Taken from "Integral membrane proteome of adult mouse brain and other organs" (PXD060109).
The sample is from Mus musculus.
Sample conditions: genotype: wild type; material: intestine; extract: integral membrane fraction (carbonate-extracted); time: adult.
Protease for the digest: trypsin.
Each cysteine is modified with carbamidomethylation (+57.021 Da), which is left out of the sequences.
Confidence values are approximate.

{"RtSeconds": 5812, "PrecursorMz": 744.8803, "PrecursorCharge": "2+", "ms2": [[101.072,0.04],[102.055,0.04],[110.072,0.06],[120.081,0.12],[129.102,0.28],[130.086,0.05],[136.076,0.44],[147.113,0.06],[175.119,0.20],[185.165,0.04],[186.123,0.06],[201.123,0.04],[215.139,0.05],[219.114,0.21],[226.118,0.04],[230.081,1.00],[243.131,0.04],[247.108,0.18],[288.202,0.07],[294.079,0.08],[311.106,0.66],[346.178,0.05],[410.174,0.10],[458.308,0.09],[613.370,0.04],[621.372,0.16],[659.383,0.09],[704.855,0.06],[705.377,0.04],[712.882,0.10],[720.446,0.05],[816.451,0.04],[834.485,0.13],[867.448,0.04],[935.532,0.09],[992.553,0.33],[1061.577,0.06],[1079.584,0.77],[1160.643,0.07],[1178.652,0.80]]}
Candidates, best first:
#1 YM[Oxidation]VSGTNVYGILR, 99%
Precursor error: +1.2 ppm | Explained intensity: 63% | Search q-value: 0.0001 | Source protein: GPI-anchor transamidase component GPAA1 (Gpaa1, Q9WTK3) | Observed mass: 1487.746 Da | Order not shown by the fragments: Y1-M2, G10-I11
Fragment annotation: 175.119 (y1), 288.202 (y2), 458.308 (y4), 621.372 (y5), 720.446 (y6), 834.485 (y7), 935.532 (y8), 992.553 (y9), 1079.584 (y10), 1178.652 (y11), 311.106 (b2), 410.174 (b3), 1061.577 (y10-H2O), 1160.643 (y11-H2O), 247.108 (b2-CH4SO), 346.178 (b3-CH4SO), 712.882 (precursor-CH4SO 2+), 136.076 (immonium Y)